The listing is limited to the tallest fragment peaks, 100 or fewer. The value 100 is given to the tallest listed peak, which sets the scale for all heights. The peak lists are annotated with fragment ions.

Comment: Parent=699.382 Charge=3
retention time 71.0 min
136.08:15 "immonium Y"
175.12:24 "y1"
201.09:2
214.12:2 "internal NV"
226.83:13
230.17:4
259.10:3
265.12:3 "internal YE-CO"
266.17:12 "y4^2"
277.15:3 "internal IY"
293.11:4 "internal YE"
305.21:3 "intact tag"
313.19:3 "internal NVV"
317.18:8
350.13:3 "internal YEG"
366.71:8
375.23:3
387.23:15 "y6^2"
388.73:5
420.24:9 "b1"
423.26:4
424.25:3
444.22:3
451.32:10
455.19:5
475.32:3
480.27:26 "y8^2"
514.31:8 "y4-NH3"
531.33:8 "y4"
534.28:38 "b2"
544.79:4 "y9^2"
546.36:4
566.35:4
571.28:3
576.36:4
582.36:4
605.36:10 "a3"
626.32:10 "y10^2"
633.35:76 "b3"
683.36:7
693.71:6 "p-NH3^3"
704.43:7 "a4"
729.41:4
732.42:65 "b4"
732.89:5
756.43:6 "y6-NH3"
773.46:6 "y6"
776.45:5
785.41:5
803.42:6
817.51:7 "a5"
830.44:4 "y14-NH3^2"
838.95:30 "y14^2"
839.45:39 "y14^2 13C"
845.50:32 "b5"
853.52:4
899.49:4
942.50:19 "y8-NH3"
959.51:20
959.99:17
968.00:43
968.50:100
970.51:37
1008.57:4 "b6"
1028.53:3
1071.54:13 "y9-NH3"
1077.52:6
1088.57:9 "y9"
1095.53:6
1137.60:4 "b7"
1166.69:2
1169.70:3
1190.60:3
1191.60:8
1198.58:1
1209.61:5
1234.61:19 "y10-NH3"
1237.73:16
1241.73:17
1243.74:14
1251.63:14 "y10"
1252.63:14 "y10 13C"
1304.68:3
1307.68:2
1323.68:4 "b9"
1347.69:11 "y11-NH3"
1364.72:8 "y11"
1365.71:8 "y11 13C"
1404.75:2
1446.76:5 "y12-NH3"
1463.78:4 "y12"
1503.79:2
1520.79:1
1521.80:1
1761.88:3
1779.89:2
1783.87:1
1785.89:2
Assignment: [TMTpro]-DNVVIYEGELESLRR - 99%
PTMs: a TMTpro tag on the N-terminus
Calculated mass: 2095.1234 Da
Bond coverage: 10 of 14
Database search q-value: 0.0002
Measured neutral mass: 2095.124 Da
Order not shown by the fragments: G8-E9, L10-E11, S12-R14

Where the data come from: Protein cleavage by trypsin. Instrument of acquisition: Orbitrap Fusion Lumos.